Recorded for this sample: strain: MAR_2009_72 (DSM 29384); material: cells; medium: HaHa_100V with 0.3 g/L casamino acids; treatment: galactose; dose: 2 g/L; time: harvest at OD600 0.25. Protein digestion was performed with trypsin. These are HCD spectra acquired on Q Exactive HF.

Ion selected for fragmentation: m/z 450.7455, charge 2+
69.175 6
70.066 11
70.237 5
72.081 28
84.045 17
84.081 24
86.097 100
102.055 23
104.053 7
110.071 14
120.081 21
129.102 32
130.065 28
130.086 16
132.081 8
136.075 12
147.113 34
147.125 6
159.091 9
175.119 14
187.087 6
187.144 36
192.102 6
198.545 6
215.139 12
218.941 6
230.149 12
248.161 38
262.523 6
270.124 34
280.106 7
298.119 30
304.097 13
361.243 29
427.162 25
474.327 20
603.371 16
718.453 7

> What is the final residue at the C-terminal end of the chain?
Lysine, K.

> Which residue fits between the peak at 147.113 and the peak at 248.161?
The spacing of 101.048 matches threonine (T), whose residue mass is 101.048.

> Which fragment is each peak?
a1 84.045; Imm-K-NH3 84.081; Imm-L/I 86.097; Imm-E 102.055; y1-H2O 129.102; y1-NH3 130.086; y1 147.113; Imm-W 159.091; internal LT-CO 187.144; internal LT 215.139; y2-H2O 230.149; y2 248.161; a2 270.124; b2-H2O 280.106; b2 298.119; y3 361.243; b3 427.162; y4 474.327; y5 603.371

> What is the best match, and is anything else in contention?
[-17.0265]-QWELLTK, confident, 99%

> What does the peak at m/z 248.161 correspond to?
m/z 248.161 is due to y2, that is, the last 2 residues (TK), charge 1+.

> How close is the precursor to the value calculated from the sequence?
Error +1.3 ppm vs. calculated m/z 450.7449.